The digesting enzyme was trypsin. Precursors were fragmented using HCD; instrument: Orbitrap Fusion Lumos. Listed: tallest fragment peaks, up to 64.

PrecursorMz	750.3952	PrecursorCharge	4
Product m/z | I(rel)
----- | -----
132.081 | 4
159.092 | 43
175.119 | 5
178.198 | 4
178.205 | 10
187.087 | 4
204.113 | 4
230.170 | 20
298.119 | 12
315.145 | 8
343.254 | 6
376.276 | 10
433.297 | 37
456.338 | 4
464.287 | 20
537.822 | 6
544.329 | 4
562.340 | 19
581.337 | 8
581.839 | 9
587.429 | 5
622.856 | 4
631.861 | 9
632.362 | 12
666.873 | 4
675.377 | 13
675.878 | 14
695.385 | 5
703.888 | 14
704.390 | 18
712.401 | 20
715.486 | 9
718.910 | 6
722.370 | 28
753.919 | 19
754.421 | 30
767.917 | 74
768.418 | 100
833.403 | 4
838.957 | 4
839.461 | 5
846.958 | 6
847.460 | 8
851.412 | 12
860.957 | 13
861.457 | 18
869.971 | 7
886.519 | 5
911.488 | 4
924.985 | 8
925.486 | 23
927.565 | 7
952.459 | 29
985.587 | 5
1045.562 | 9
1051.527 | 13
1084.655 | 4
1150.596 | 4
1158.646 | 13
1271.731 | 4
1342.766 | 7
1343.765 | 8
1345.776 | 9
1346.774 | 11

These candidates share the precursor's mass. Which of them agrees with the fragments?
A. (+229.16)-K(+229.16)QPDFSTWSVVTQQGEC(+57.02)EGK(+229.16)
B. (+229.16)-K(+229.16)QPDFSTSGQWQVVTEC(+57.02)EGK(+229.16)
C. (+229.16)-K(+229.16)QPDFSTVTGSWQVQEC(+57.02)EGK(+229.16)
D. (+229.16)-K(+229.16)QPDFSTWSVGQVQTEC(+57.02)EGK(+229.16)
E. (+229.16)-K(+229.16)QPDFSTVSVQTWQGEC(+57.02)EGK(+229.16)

B, which is (+229.16)-K(+229.16)QPDFSTSGQWQVVTEC(+57.02)EGK(+229.16).

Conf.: 0.99
Ion assignments:
| m/z | ion |
|---|---|
| 159.092 | imm(W) |
| 230.170 | intact tag |
| 315.145 | int. QW |
| 376.276 | y(1) |
| 433.297 | y(2) |
| 464.287 | b(4)++ |
| 537.822 | b(5)++ |
| 544.329 | y(3)-H2O |
| 562.340 | y(3) |
| 581.337 | b(6)++ |
| 581.839 | b(6)++ isotope |
| 587.429 | b(1) |
| 622.856 | b(7)-H2O++ |
| 631.861 | b(7)++ |
| 632.362 | b(7)++ isotope |
| 675.377 | b(8)++ |
| 675.878 | b(8)++ isotope |
| 703.888 | b(9)++ |
| 704.390 | b(9)++ isotope |
| 715.486 | b(2) |
| 722.370 | y(4) |
| 767.917 | b(10)++ |
| 768.418 | b(10)++ isotope |
| 833.403 | y(5)-H2O |
| 851.412 | y(5) |
| 860.957 | b(11)++ |
| 861.457 | b(11)++ isotope |
| 924.985 | b(12)++ |
| 927.565 | b(4) |
| 952.459 | y(6) |
| 1051.527 | y(7) |
| 1150.596 | y(8) |